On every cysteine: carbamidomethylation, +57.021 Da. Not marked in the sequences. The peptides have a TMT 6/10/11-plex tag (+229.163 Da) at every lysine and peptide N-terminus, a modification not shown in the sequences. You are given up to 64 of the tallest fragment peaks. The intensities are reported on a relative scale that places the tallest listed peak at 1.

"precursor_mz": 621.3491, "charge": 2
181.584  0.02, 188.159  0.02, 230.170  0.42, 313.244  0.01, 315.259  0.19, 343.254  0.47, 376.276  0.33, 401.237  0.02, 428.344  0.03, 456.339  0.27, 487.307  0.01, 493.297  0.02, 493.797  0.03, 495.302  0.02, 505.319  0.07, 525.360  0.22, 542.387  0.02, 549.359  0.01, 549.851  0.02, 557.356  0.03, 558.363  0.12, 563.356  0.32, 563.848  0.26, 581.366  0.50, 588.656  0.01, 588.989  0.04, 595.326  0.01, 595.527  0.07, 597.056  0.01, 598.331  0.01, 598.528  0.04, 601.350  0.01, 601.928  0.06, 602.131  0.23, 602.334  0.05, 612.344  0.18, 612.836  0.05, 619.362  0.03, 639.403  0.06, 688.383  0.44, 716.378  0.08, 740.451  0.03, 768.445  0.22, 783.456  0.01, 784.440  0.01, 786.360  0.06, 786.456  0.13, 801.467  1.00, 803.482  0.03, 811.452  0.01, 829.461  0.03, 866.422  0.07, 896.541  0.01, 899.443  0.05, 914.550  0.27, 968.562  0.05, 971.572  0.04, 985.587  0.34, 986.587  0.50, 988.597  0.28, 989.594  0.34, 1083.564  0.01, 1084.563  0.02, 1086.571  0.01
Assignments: 376.276 [y1]; 786.360 [y5]; 899.443 [y6]; 343.254 [b1]; 456.339 [b2]; 866.422 [b6]; 688.383 [y5-H3PO4]; 801.467 [y6-H3PO4]; 401.237 [y6-H3PO4++]; 768.445 [b6-H3PO4]; 315.259 [a1]; 428.344 [a2]; 612.344 [precursor-H2O++]; 612.836 [precursor-NH3++]; 230.170 [intact tag]
Peptide candidates:
* IIGT(+79.97)DGK, 85%
* something else, 15%
PTMs: phosphorylation on T4 | Chemical formula: C46[13C]8H95N10[15N]2O18P | Calculated monoisotopic mass: 1240.6834 Da | Error: +0.2 ppm | Matched intensity: 45% | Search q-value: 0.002 | Protein: Uncharacterized protein (PF3D7_1317600, C0H5C1) | Position in protein: 512-518 | Organism: Plasmodium falciparum | Measured neutral mass: 1240.684 Da

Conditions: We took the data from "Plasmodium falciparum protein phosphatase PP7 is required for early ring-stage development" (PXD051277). The sample was prepared from Plasmodium falciparum 3D7. For digestion, trypsin was used. How were the spectra acquired? On Orbitrap Eclipse, using CID.